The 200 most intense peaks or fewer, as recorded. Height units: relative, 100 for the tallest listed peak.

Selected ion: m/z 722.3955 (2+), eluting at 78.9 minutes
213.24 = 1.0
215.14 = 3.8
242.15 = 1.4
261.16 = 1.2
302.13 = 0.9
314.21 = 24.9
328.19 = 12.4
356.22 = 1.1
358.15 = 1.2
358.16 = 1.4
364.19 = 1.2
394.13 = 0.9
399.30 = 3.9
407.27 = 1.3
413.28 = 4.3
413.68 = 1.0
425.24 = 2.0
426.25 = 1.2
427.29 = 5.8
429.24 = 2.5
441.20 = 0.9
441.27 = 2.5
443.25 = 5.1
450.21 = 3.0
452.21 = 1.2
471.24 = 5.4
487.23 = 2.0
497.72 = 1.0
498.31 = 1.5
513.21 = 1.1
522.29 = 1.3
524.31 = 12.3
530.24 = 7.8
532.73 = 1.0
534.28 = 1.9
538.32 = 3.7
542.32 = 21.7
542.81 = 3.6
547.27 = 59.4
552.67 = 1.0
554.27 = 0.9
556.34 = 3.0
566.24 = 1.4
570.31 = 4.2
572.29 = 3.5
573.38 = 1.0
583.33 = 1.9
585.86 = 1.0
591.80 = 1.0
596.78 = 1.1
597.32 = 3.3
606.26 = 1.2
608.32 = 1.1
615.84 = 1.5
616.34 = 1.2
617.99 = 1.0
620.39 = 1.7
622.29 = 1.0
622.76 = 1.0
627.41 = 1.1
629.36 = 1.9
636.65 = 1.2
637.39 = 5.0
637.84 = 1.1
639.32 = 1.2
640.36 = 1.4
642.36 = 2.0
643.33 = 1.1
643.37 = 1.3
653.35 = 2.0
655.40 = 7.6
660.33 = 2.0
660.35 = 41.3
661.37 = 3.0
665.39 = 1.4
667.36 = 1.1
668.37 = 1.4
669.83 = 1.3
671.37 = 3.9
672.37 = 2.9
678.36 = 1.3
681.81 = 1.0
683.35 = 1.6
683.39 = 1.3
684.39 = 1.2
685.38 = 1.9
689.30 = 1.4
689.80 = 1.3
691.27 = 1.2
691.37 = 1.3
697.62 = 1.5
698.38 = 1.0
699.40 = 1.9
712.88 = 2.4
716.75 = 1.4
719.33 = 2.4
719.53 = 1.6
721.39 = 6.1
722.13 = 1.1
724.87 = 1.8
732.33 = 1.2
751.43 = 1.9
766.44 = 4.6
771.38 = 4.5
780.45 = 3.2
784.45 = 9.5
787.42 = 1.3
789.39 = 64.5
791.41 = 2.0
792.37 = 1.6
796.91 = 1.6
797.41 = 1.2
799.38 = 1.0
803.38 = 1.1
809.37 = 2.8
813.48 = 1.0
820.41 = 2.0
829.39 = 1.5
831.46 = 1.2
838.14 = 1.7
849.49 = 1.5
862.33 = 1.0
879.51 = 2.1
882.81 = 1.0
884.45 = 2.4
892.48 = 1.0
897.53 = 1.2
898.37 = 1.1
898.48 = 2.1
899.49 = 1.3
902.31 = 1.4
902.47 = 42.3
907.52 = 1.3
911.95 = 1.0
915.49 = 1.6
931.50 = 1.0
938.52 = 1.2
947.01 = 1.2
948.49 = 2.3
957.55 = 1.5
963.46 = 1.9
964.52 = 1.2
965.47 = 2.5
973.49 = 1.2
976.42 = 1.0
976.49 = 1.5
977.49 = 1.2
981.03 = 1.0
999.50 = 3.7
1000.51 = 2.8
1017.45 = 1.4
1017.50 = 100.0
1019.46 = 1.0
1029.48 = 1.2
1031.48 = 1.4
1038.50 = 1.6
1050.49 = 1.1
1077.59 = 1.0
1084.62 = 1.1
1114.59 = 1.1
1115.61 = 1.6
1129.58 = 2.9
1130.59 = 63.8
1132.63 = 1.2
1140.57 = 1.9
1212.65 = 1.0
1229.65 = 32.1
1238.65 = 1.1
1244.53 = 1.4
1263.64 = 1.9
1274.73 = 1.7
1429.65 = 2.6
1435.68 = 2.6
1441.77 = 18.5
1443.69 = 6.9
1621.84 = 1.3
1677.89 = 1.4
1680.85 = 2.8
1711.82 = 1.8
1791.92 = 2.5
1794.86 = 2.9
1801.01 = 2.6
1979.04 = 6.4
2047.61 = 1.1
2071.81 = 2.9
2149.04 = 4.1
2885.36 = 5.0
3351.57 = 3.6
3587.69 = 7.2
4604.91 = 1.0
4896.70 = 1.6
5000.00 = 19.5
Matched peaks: 547.27 (y5), 660.35 (y6), 789.39 (y7), 902.47 (y8), 1017.50 (y9), 1130.59 (y10), 1229.65 (y11), 215.14 (b2), 314.21 (b3), 427.29 (b4), 542.32 (b5), 655.40 (b6), 784.45 (b7), 897.53 (b8), 530.24 (y5-NH3), 643.33 (y6-NH3), 771.38 (y7-H2O), 999.50 (y9-H2O), 524.31 (b5-H2O), 637.39 (b6-H2O), 766.44 (b7-H2O), 879.51 (b8-H2O), 399.30 (a4), 328.19 (int. VID), 356.22 (int. IEL), 358.16 (int. DIE), 441.27 (int. IVID), 471.24 (int. IDIE), 1000.51 (y9-H2O isotope)
Assignment: TIVIDIELPSGMR (99%)
Calculated monoisotopic mass: 1442.7803 Da
Mass error: -2.7 ppm
Bonds covered: 7 of 12
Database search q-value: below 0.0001

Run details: The material is from Adineta vaga. Conditions of this sample: material: whole animal soluble protein extract. enzyme=trypsin. Instrument: timsTOF Pro.